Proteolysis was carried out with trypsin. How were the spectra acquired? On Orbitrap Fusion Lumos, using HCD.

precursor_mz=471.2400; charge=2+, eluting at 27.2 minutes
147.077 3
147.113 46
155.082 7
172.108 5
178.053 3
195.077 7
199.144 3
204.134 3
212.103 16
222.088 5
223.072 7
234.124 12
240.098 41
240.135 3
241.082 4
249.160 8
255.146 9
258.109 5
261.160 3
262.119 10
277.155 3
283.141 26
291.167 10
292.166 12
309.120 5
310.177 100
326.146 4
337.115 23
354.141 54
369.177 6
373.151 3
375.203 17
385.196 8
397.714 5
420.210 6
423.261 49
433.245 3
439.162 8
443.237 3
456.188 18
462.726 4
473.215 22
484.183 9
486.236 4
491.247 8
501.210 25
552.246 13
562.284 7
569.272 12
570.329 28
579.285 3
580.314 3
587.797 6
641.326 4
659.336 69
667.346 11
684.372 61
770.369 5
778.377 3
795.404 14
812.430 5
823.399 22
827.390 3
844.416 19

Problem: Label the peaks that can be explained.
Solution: 147.113 -> y1 | 234.124 -> int. NF-28 | 240.098 -> b2-18 | 241.082 -> b2-17 | 258.109 -> b2 | 261.160 -> int. FL | 262.119 -> int. NF | 277.155 -> y4-17^2 | 292.166 -> y2-18 | 310.177 -> y2 | 354.141 -> b3-18 | 375.203 -> int. NFL | 423.261 -> y3 | 462.726 -> p-17^2 | 501.210 -> b4-18 | 570.329 -> y4 | 667.346 -> y5-17 | 684.372 -> y5 | 795.404 -> y6-17 | 812.430 -> y6

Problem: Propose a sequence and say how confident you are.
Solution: EQNFLYK
Posterior probability: 0.99

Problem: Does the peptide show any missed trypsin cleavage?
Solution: No site was missed.

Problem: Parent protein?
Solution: Protein DBF4 homolog A (DBF4, Q9UBU7, Homo sapiens), residues 394 to 400.